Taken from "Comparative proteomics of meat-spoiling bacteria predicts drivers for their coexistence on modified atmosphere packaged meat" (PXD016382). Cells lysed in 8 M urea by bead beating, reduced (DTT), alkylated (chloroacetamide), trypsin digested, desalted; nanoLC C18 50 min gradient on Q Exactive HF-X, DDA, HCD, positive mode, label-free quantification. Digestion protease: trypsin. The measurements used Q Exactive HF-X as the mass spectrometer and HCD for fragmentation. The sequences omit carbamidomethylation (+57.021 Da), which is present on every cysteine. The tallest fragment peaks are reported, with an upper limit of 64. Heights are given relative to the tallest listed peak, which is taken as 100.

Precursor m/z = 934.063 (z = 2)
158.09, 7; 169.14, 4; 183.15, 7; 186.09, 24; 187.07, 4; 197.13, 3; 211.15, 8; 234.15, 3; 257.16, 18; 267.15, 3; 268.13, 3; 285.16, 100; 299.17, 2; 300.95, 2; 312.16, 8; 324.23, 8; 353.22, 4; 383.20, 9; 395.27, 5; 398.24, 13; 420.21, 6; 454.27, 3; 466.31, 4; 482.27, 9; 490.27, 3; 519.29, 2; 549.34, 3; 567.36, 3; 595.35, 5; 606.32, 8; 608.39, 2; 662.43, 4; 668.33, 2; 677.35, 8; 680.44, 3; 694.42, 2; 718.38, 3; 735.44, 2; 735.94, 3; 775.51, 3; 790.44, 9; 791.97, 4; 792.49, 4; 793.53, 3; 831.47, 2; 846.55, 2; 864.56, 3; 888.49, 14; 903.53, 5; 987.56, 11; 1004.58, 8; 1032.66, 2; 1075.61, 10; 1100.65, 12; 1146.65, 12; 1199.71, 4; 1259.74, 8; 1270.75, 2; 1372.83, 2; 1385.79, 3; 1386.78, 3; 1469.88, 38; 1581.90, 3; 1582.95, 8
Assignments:
  158.09 a2
  183.15 internal-LP-CO
  186.09 b2
  187.07 internal-GE
  211.15 internal-LP
  234.15 y2
  257.16 a3
  267.15 b3-H2O
  268.13 b3-NH3
  285.16 b3
  324.23 internal-LPI
  395.27 internal-PILA
  398.24 b4
  420.21 y4
  466.31 internal-PILAA
  519.29 y5
  567.36 internal-PILAAT
  606.32 y6
  608.39 b6
  677.35 y7
  735.44 y15++
  735.94 y15++ 13C
  790.44 y8
  903.53 y9
  1004.58 y10
  1075.61 y11
  1146.65 y12
  1259.74 y13
  1372.83 y14
  1469.88 y15
Proposed sequence: NAVLPILAATILASVGESK (confident)
Molecular formula: C84H147N21O26; Intensity explained: 69%; Bond coverage: 15 of 18; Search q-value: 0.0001; Measured neutral mass: 1866.111 Da; Stretches of unproven order: N1-A2, G16-E17, S18-K19